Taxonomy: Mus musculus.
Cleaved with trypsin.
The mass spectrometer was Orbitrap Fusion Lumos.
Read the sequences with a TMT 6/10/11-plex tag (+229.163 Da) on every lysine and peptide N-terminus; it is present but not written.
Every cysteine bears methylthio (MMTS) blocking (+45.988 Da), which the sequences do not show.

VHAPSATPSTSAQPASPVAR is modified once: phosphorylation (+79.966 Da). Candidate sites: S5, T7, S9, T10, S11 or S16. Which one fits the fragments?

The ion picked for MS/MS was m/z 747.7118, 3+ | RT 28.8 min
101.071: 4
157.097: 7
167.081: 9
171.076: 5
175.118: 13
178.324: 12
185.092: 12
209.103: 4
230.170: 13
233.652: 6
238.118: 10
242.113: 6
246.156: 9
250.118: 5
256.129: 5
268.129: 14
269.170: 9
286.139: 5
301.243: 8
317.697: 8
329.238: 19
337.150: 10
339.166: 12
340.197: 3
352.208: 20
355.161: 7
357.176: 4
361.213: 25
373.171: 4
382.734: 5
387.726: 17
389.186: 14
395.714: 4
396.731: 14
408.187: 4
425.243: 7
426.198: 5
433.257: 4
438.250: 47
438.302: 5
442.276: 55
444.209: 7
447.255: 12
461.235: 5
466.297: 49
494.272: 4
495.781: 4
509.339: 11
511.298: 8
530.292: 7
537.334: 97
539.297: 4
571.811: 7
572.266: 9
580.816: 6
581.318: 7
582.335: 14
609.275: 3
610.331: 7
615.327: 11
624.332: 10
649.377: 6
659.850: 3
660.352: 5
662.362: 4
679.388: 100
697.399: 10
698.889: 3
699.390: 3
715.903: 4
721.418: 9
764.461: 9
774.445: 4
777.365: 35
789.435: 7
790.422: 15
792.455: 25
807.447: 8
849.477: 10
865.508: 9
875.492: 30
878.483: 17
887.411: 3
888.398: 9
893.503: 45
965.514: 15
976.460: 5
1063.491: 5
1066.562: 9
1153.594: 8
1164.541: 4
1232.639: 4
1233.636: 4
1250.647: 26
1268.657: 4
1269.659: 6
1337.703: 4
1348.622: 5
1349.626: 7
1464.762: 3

The peptide is VHAPSATPSTSAQPAS[Phospho]PVAR, with the modification on S16. y7(2+) at 389.186, y7 at 777.365 and y9 at 976.460 can be explained by S16 but not by S11. With the modification on S16 there is a fit to y7(2+) at 389.186, y7 at 777.365 and y9 at 976.460; with it on T10 there is not. The ions y7(2+) at 389.186, y7 at 777.365 and y9 at 976.460 fit S16 and not S9.

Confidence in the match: high
What each peak is: y1 at 175.118; y2 at 246.156; y4 at 442.276; y5 at 609.275; y7 at 777.365; y7(2+) at 389.186; y9 at 976.460; y10 at 1063.491; y11 at 1164.541; y13 at 1348.622; b1 at 329.238; b2 at 466.297; b2(2+) at 233.652; b3 at 537.334; b3(2+) at 269.170; b4(2+) at 317.697; b5 at 721.418; b5(2+) at 361.213; b6 at 792.455; b6(2+) at 396.731; b7 at 893.503; b7(2+) at 447.255; b8(2+) at 495.781; b9(2+) at 539.297; b13 at 1464.762; y5-H3PO4 at 511.298; y6-H3PO4 at 582.335; y7-H3PO4 at 679.388; y7-H3PO4(2+) at 340.197; y8-H3PO4 at 807.447; y8-H2O at 887.411; y8-NH3 at 888.398; y8-H2O(2+) at 444.209; y9-H3PO4 at 878.483; y10-H3PO4 at 965.514; y11-H3PO4 at 1066.562; y12-H3PO4 at 1153.594; y13-H3PO4 at 1250.647; b5-H2O(2+) at 352.208; b6-H2O at 774.445; b6-H2O(2+) at 387.726; b7-H2O at 875.492; b7-H2O(2+) at 438.250; b9-H2O(2+) at 530.292; b10-H2O(2+) at 580.816; b11-H2O(2+) at 624.332; b12-H2O(2+) at 659.850; a1 at 301.243; a2 at 438.302; a3 at 509.339; a6 at 764.461; a7 at 865.508; internal PS-CO at 157.097; internal PS-H2O at 167.081; internal PS at 185.092; internal HA at 209.103; internal APS-H2O at 238.118; internal APS at 256.129; internal TPS-H2O at 268.129; internal TPS at 286.139; internal PSAT at 357.176; internal PSTS at 373.171; internal PSTSAQ at 572.266; imm. Q at 101.071; cleaved tag at 230.170; b10-H2O(2+) 13C at 581.318; b12-H2O(2+) 13C at 660.352; y13 13C at 1349.626